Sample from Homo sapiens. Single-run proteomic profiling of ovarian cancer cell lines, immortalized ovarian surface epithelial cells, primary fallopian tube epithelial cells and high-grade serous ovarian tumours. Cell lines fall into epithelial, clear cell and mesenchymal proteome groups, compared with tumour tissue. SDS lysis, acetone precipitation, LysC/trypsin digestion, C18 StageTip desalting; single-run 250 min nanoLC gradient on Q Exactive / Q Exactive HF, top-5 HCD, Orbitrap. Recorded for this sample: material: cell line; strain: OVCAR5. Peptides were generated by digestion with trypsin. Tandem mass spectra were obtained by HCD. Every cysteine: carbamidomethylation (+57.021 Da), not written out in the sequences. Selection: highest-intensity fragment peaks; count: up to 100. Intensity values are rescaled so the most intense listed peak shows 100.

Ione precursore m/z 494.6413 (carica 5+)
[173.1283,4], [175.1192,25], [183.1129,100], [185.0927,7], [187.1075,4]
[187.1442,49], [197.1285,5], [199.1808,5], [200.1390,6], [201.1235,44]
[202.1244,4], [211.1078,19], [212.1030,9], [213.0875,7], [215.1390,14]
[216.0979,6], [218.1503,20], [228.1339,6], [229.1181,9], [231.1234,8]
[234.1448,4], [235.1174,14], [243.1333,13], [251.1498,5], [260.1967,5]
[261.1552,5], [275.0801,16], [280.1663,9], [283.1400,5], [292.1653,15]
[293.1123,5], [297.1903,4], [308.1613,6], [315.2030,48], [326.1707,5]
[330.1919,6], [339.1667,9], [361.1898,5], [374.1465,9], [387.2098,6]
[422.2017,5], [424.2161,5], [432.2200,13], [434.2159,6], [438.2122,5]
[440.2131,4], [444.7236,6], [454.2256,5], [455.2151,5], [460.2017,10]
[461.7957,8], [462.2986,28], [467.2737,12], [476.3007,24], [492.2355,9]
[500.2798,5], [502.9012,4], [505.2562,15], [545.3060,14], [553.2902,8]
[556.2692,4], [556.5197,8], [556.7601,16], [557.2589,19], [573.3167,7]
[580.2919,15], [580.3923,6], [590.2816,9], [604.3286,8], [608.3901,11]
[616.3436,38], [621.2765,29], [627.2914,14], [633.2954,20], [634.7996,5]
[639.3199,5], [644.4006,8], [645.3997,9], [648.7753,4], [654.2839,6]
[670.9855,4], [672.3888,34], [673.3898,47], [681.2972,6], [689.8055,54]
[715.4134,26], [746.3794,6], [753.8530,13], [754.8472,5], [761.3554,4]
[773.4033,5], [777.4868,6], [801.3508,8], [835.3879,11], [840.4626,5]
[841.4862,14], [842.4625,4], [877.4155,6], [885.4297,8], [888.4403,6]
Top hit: EVQTIEVYKHEECSRPHNGR selected as M+1, fairly confident, 90%
PTMs: only the fixed ones; Calculated mass: 2467.1663 Da; Matched intensity: 27%; Bond coverage: 12 of 19; From protein: THO complex subunit 6 (THOC6, Q86W42); Residues: 202-221; Organism: Homo sapiens; Observed mass: 2468.170 Da (M+1 peak)
Peak labels: [(175.1192, "y1"), (201.1235, "a2"), (202.1244, "a2 isotope"), (211.1078, "b2-H2O"), (229.1181, "b2"), (339.1667, "b3-H2O"), (440.2131, "b4-H2O"), (460.2017, "y11 3+"), (492.2355, "y8 2+"), (502.9012, "y12 3+"), (556.7601, "y9 2+"), (557.2589, "y13 3+"), (580.2919, "y5"), (590.2816, "y14 3+"), (621.2765, "y10 2+"), (633.2954, "y15 3+"), (670.9855, "y16 3+"), (681.2972, "y11-NH3 2+"), (689.8055, "y11 2+"), (753.8530, "y12 2+"), (835.3879, "y13 2+")]